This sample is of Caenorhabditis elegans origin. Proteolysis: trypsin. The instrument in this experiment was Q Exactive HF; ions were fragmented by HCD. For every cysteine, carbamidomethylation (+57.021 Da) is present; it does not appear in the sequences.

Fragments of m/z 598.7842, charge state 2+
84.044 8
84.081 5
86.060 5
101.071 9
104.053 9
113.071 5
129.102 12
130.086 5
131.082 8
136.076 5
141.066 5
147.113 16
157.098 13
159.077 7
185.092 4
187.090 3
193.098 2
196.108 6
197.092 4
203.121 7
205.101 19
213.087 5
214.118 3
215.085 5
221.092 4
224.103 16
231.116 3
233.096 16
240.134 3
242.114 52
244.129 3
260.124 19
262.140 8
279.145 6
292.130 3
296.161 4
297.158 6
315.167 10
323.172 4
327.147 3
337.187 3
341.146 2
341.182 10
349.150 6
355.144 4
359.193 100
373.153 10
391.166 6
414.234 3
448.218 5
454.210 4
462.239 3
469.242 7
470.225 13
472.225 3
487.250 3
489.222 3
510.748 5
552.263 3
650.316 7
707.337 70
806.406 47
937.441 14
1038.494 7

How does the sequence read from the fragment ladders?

The precursor's neutral mass is 1195.554 Da, given m/z 598.7842 and charge 2+.

y ladder from the C-terminus, baseline water + proton = 19.018:
y1 147.113: +128.095 = K
y2 262.140: +115.027 = D
y3 359.193: +97.053 = P
y4 487.250: +128.057 = Q
y5 650.316: +163.066 = Y
y6 707.337: +57.021 = G
y7 806.406: +99.069 = V
y8 937.441: +131.035 = M
y9 1038.494: +101.053 = T
Delta mass, final y ion to intact peptide (MH+): 158.07 = maybe A + S, or G + T; order not shown

b series, read from the N-terminus, starting from a proton (1.007):
b2 159.077: +158.070 = maybe A + S, or G + T; order not shown
b3 260.124: +101.047 = T
b4 391.166: +131.042 = M

These steps get as far as [158.070]TMVGYQPDK, leaving the gaps open.

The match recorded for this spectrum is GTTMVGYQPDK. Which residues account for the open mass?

158.070: GT, 158.069 by calculation
Whole peptide: calculated 1195.554 Da, measured 1195.554.

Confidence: confident, 99%
Annotated peaks: 359.193 y3 | 707.337 y6 | 242.114 b3-H2O | 806.406 y7 | 205.101 internal TM-CO | 260.124 b3 | 233.096 internal TM | 147.113 y1 | 937.441 y8 | 470.225 y4-NH3 | 157.098 internal VG | 129.102 y1-H2O | 373.153 b4-H2O | 341.182 y3-H2O | 101.071 imm. Q | 104.053 imm. M | 131.082 a2 | 262.140 y2 | 84.044 imm. Q-NH3 | 159.077 b2 | 650.316 y5 | 1038.494 y9 | 469.242 y4-H2O | 203.121 internal MV-CO | 391.166 b4 | 349.150 internal GYQ | 510.748 y9-H2O^2 | 136.076 imm. Y | 141.066 b2-H2O | 213.087 internal PD | 84.081 imm. K-NH3 | 215.085 internal TM-H2O | 130.086 y1-NH3 | 448.218 internal VGYQ | 221.092 internal GY | 185.092 internal PD-CO | 487.250 y4 | 231.116 internal MV | 244.129 y2-H2O | 292.130 internal YQ | 472.225 b5-H2O | 193.098 internal GY-CO | 341.146 internal QPD